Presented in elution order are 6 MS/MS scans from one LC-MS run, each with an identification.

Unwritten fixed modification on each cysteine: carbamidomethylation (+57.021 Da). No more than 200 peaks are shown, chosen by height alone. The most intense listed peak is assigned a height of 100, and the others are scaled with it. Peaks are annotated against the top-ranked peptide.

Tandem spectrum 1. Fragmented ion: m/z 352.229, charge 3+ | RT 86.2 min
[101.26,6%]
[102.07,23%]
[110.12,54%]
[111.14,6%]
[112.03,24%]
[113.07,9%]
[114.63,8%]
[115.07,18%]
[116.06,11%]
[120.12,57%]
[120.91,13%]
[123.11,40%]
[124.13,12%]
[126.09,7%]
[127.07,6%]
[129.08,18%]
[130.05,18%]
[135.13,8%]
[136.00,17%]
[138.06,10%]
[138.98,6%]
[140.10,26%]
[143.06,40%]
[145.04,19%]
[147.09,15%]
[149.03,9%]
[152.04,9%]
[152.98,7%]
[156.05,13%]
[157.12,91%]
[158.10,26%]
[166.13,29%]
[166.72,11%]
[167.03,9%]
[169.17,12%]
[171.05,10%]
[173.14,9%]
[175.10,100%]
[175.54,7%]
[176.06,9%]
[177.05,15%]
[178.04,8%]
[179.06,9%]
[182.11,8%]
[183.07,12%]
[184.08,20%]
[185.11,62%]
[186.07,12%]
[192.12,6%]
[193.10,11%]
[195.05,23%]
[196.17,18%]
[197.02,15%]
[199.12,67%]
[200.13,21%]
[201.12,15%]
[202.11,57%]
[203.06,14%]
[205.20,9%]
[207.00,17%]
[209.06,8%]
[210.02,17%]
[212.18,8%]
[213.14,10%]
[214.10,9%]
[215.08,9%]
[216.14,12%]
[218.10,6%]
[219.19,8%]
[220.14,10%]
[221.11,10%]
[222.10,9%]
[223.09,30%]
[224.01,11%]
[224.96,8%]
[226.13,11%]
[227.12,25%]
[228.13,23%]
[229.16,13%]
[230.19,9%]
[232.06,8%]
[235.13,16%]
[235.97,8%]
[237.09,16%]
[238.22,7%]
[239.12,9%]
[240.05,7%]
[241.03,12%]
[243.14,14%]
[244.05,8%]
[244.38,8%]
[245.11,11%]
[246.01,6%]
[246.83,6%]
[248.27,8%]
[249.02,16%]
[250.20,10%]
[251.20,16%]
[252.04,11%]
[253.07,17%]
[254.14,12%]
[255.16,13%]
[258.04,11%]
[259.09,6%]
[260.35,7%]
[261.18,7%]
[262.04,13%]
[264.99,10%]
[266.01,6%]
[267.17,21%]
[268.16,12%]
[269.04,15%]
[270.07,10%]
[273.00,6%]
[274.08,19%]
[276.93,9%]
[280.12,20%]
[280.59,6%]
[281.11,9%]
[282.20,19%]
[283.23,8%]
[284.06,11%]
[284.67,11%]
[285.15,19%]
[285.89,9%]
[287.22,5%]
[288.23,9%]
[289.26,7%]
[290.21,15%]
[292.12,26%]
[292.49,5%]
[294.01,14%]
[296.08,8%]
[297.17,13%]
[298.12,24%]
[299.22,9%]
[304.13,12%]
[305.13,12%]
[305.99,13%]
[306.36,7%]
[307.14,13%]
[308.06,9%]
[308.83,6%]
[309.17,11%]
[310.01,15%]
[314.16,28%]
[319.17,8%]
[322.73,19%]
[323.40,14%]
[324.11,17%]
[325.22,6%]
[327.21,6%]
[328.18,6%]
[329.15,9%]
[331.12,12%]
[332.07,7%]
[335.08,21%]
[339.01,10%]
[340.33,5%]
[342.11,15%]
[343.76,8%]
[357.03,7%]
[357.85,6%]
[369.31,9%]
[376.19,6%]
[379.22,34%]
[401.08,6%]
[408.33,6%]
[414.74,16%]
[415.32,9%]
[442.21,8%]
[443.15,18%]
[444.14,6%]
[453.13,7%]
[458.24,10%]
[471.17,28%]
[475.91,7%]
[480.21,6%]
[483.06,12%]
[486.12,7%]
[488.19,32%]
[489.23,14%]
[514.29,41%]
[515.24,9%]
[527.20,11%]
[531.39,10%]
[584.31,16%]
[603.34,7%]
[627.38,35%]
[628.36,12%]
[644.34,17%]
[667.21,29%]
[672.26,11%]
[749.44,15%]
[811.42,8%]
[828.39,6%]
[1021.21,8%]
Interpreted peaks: y1 175.10 | y1-H2O 157.12 | a2 199.12 | y6^2+ 379.22 | b2 227.12 | b3 or b6^2+ 298.12 | y5^2+ 322.73 | y5 644.34 | y7^2+ 414.74 | y2 331.12 | y4 531.39 | y7 828.39
Proposed sequence: LLALLAERR
Reliability: very high
Next best: -

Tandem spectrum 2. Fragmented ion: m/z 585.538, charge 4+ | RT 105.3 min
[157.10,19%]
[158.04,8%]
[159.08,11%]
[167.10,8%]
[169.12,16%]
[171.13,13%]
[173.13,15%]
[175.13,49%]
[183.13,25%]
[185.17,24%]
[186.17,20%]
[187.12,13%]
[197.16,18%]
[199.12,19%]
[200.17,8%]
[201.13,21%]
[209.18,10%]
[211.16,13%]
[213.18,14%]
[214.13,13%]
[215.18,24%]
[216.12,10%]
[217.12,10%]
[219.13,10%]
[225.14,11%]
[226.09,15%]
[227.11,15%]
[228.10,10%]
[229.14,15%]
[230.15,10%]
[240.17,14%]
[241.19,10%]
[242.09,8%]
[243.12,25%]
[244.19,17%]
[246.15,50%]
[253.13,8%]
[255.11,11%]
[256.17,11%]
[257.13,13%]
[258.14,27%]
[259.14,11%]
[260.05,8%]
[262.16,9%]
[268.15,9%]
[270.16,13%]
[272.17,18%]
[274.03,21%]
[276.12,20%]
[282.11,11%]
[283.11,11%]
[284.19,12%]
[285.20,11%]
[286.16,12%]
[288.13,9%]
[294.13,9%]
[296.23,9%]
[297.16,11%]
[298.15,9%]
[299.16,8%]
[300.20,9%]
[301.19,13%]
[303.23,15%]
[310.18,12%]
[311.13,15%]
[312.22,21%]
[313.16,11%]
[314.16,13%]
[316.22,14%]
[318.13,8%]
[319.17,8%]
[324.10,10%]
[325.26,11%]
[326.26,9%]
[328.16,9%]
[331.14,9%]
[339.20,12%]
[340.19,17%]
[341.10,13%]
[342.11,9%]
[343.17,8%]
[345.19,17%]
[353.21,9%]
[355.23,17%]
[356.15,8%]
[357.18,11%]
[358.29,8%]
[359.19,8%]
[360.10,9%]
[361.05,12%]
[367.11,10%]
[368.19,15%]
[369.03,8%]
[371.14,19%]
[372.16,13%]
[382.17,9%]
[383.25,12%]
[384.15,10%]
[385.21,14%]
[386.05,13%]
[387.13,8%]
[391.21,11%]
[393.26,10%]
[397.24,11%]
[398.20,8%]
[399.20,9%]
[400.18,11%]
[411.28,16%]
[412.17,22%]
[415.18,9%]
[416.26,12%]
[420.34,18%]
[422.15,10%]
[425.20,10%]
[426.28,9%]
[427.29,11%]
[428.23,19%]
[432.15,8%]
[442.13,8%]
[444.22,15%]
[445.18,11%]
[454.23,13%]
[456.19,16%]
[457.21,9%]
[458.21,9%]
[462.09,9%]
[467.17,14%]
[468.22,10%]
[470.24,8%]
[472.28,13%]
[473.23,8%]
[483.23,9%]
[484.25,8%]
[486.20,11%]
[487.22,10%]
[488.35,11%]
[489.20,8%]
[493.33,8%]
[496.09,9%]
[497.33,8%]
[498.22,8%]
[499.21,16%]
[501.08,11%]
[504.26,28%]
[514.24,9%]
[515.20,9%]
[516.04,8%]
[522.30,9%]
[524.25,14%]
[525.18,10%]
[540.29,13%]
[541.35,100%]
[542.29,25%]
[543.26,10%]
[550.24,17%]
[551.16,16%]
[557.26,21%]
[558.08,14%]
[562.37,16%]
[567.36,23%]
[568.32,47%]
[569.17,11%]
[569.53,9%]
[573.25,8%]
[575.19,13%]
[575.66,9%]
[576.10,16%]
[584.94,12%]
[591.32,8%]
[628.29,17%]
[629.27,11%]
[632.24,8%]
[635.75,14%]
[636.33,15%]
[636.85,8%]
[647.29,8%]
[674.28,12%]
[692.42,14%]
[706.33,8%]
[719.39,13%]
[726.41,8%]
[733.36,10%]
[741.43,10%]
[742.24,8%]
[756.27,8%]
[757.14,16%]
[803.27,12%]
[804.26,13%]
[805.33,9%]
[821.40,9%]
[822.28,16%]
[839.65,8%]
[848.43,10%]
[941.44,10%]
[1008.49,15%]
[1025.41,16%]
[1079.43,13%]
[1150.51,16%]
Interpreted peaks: y4 504.26 | y2 276.12 | y10 1150.51 | y8 1008.49 | y9 1079.43 | y6 719.39 | b5 575.19 | b6 674.28 | y3 391.21 | y7 848.43
Proposed sequence: MKSDLVELCLAACESKLDEK
Reliability: very high
Next best: -

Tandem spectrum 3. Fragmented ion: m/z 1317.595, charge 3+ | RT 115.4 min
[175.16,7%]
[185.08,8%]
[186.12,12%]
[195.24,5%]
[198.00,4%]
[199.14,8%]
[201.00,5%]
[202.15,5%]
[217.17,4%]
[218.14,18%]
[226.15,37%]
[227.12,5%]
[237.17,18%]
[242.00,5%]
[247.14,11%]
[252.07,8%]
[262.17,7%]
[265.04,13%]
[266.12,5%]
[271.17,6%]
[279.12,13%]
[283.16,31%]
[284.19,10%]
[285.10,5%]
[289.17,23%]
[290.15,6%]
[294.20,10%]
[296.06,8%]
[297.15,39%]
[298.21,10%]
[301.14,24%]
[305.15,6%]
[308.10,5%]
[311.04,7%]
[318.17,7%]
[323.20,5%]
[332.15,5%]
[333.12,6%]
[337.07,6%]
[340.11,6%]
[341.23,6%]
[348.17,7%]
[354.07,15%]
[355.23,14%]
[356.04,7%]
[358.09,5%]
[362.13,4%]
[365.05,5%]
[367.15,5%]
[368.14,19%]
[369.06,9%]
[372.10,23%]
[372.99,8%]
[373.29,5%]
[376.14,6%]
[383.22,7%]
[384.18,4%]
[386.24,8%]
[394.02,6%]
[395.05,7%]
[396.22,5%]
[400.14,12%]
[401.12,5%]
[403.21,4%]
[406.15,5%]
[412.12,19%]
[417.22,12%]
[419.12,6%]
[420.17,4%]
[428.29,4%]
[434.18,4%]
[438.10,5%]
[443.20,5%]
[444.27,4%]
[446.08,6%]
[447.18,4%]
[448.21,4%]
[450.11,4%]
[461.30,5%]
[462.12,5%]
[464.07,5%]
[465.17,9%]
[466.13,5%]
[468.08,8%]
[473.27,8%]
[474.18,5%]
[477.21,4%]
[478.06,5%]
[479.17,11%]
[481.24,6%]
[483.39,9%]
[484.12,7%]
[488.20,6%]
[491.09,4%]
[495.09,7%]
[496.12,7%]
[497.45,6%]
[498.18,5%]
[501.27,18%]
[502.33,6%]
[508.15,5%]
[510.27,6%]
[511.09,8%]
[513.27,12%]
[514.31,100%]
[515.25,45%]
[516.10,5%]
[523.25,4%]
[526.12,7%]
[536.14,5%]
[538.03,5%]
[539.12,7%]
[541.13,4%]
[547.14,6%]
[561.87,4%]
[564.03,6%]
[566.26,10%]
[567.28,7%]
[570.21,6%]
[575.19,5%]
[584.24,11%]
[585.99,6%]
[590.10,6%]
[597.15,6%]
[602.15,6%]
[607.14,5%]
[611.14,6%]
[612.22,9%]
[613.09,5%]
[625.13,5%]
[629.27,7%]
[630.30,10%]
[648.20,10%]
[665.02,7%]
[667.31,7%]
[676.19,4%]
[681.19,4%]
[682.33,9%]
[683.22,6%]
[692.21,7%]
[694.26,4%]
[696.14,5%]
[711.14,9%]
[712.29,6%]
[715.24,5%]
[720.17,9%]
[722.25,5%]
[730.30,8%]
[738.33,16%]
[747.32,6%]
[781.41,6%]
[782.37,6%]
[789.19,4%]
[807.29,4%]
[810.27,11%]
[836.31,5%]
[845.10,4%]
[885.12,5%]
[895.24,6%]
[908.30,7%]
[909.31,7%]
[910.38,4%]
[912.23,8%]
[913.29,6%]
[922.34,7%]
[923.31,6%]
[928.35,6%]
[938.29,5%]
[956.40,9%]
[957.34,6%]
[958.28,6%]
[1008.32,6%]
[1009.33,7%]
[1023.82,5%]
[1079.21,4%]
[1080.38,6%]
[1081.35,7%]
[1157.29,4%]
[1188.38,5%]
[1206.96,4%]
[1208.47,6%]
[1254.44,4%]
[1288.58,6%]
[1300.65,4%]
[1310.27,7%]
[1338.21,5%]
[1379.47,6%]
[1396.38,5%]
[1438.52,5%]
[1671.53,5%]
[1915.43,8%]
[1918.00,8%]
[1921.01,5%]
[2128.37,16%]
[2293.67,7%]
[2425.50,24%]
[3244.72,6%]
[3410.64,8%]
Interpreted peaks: y5 514.31 | y5 isotope 515.25 | b3-H2O 283.16 | b3 301.14 | y3 289.17 | b4 372.10 | y2 218.14 | b5 501.27 | b4-H2O 354.07 | y4 417.22 | y4-NH3 400.14 | b6-H2O 584.24 | y6-NH3 612.22 | y7 730.30 | b4 isotope 372.99 | a5 473.27 | y6 629.27 | b7^2+ 383.22 | y11 1208.47 | y3-H2O 271.17 | b7-H2O 747.32 | b5 isotope 502.33 | y6-NH3 isotope 613.09
Proposed sequence: DGKAETYFVALDDTGHVINSGYQTCAEYDTDPQAAK
Reliability: high
Next best: -

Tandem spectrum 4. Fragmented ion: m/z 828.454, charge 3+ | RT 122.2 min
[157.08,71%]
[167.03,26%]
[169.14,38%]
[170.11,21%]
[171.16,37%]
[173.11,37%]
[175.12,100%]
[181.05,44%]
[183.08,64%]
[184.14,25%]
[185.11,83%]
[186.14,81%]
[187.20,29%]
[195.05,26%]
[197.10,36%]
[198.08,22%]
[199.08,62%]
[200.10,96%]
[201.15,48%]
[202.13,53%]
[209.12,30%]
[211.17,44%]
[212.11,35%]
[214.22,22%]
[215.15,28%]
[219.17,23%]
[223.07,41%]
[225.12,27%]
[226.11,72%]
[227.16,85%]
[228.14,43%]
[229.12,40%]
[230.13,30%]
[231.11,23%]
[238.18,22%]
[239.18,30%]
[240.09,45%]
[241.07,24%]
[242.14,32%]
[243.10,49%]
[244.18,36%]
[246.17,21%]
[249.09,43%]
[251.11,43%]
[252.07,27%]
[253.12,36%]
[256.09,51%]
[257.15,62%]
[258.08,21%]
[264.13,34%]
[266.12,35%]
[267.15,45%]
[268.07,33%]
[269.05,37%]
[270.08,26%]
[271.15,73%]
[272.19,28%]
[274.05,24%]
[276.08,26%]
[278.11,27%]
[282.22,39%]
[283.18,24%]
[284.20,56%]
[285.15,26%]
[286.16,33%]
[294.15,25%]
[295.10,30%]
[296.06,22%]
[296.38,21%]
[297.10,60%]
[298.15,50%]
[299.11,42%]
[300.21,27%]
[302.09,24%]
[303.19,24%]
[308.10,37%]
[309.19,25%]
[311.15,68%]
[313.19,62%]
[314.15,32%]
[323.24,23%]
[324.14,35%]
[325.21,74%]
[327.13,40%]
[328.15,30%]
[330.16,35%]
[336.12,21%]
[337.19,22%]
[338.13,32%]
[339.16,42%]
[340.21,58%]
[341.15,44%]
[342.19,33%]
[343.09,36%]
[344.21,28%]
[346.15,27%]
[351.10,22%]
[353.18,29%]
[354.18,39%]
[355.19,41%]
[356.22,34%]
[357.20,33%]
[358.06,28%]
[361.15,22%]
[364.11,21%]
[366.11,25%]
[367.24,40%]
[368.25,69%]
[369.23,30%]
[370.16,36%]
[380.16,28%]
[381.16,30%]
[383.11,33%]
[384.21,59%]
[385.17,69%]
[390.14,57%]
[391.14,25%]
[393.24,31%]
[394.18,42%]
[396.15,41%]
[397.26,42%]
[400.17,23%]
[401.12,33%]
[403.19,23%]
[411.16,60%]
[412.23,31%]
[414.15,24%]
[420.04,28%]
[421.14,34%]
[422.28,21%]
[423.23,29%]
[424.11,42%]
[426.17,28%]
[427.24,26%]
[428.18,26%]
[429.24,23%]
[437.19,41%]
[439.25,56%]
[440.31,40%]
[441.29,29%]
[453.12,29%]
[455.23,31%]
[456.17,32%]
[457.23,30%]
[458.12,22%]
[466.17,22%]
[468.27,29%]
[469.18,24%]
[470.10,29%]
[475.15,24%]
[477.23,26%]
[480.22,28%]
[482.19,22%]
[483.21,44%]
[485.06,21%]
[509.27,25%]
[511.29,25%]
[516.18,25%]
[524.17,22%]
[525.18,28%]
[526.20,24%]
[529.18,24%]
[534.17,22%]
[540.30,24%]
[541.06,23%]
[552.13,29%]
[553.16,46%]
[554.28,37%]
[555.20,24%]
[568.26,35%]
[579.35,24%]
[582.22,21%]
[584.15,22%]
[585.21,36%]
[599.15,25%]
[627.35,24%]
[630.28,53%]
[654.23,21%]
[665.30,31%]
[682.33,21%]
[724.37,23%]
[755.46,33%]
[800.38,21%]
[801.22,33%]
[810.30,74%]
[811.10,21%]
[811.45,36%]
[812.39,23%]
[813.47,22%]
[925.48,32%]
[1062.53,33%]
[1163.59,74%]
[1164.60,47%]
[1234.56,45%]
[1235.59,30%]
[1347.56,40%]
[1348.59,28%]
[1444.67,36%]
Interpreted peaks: y1 175.12 | b3 200.10 | y9 1163.59 | b4 271.15 | y1-H2O 157.08 | b5 385.17 | y9 isotope 1164.60 | y10 1234.56 | y11 1347.56 | y8 1062.53 | y7 925.48 | b6 456.17 | y10 isotope 1235.59 | y3-NH3 423.23 | y11 isotope 1348.59 | a6 428.18 | b7-H2O 509.27 | y2 303.19 | y5 682.33
Proposed sequence: AGAANAALLAAQILATHDKELHQR
Reliability: very high
Next best: -

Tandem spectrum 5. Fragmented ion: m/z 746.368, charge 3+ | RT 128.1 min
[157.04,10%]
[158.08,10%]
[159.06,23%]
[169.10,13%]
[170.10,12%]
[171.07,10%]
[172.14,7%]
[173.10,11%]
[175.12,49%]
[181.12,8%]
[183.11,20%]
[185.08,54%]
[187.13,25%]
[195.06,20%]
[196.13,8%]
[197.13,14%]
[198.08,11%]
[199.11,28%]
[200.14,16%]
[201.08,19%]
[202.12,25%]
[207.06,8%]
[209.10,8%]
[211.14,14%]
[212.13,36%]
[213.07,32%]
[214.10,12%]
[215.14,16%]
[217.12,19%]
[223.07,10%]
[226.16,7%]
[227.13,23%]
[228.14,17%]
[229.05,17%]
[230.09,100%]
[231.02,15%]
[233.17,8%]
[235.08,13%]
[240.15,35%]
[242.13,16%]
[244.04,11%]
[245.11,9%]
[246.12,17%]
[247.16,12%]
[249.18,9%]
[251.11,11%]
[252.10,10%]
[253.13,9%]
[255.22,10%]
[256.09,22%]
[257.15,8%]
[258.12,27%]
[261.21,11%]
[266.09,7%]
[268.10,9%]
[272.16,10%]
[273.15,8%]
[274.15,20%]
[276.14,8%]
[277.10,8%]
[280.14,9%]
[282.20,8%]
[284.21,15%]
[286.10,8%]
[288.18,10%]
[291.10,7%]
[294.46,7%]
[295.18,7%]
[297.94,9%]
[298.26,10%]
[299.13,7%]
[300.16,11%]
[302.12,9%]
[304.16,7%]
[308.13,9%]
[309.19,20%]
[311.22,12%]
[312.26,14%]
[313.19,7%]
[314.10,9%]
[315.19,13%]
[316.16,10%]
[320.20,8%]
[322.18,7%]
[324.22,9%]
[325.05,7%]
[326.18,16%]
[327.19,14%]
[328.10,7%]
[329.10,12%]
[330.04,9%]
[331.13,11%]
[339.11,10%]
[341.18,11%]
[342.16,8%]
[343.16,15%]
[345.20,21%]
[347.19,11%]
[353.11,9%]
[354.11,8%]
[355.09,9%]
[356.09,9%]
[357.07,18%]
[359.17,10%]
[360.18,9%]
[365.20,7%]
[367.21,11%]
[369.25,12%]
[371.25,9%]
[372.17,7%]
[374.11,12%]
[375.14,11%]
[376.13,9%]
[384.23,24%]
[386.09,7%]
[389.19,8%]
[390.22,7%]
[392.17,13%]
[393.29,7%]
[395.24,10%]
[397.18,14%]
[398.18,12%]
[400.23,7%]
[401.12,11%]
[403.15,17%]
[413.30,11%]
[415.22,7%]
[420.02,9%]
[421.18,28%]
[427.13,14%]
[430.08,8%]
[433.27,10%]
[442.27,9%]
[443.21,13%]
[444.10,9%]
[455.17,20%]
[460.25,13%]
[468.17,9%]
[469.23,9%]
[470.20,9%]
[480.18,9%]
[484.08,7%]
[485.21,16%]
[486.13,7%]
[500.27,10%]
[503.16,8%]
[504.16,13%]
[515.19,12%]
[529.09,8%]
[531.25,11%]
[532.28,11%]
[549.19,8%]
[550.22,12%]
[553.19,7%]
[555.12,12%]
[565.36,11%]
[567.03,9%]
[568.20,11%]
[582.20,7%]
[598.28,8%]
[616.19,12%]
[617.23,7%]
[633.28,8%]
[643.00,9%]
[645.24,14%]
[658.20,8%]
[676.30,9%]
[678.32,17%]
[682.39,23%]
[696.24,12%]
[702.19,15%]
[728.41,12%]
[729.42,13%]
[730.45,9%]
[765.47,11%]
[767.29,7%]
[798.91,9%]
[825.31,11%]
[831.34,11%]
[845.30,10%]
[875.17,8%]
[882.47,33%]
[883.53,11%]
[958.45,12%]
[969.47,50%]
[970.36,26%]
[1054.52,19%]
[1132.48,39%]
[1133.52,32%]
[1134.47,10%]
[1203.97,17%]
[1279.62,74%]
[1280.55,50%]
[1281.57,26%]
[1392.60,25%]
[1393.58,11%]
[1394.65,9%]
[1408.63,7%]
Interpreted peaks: b2 230.09 | y10 1279.62 | y8 969.47 | y10 isotope 1280.55 | y1 175.12 | y9 1132.48 | b2-H2O 212.13 | y7 882.47 | y9 isotope 1133.52 | y3 421.18 | y8 isotope 970.36 | y2 274.15 | y5 678.32 | b3 343.16 | y4 550.22 | b9 958.45 | y4-H2O 532.28 | y7 isotope 883.53 | y13^2+ or y6 825.31 | b8 845.30 | y1-NH3 158.08 | y1-H2O 157.04 | b10^2+ 553.19 | b5-NH3 484.08
Proposed sequence: DNLTGSEQIFYSGFKEFVR
Reliability: very high
Next best: -

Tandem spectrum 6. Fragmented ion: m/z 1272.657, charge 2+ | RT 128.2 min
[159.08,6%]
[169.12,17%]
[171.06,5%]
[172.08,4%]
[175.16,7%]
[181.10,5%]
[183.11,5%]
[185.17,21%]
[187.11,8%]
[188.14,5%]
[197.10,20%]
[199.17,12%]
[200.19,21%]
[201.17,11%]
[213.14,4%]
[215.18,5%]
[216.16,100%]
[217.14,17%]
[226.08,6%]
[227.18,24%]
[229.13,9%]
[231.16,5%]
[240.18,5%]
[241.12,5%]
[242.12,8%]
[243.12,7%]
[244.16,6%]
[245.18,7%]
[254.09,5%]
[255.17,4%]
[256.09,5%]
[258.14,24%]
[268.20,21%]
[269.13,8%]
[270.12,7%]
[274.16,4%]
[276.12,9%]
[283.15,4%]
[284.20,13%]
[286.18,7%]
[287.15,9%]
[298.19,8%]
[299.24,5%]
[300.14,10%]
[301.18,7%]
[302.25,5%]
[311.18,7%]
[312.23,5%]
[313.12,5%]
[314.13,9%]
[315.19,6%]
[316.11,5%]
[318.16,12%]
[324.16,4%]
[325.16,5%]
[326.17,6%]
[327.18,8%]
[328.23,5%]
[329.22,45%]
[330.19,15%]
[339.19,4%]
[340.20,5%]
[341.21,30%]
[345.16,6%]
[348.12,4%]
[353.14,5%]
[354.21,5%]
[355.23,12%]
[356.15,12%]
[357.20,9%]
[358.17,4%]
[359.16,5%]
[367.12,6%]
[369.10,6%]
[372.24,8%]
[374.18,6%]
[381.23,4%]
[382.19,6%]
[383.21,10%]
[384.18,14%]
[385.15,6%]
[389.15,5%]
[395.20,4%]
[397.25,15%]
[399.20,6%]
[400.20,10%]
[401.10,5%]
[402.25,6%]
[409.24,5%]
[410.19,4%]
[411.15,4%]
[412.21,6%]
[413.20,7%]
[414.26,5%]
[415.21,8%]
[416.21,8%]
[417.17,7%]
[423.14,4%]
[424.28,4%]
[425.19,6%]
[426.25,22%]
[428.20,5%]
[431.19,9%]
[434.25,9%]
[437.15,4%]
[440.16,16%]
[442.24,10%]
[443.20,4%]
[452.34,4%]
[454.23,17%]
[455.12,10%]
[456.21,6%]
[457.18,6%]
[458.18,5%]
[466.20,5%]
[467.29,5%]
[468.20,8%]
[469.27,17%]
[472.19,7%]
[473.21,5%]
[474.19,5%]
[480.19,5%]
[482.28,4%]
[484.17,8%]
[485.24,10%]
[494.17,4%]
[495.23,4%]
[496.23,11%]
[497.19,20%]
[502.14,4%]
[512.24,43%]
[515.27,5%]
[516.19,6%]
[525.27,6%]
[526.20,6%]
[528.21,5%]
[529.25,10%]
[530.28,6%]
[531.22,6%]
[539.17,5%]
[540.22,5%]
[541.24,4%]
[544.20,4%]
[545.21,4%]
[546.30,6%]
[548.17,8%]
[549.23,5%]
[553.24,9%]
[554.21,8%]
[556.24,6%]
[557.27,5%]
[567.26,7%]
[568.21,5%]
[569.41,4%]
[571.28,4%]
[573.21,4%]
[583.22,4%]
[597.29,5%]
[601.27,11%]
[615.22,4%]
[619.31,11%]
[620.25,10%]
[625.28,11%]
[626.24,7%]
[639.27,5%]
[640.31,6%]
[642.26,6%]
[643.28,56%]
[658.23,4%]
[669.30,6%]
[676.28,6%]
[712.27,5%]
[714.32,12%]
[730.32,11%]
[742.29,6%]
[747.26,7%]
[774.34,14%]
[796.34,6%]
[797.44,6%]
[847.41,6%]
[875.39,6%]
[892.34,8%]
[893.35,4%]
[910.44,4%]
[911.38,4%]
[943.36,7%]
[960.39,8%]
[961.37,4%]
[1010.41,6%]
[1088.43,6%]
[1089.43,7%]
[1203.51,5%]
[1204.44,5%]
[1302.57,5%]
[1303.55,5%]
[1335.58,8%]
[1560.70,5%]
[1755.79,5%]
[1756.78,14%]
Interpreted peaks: b2 216.16 | y12-H2O^2+ 643.28 | b3 329.22 | y2-H2O 258.14 | b2-NH3 199.17 | y6 619.31 | b6-NH3 625.28 | y6-H2O 601.27 | y7-NH3 730.32 | b5-NH3 496.23 | b4 442.24 | a5 485.24 | y4 434.25 | y2 276.12 | y5 548.17 | y9 960.39 | b3-H2O 311.18 | y7 747.26 | b6 642.26 | b4-NH3 425.19 | y10 1088.43 | immonium W 159.08 | y3-H2O 359.16 | y11 1203.51 | y12 1302.57 | y11 isotope 1204.44 | b4-H2O 424.28 | y9 isotope 961.37 | b4 isotope 443.20
Proposed sequence: TNILAEFPVAWVDKNVQANGTEK
Reliability: very high
Next best: -

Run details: This sample is of Escherichia coli origin. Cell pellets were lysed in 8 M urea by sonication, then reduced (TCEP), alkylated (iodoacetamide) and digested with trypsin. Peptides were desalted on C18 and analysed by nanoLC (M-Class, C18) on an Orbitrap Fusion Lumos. Sample conditions: material: cells. The digest was prepared with trypsin. MS used: Orbitrap Fusion Lumos. MS2 resolution: low (0.5 m/z tolerance).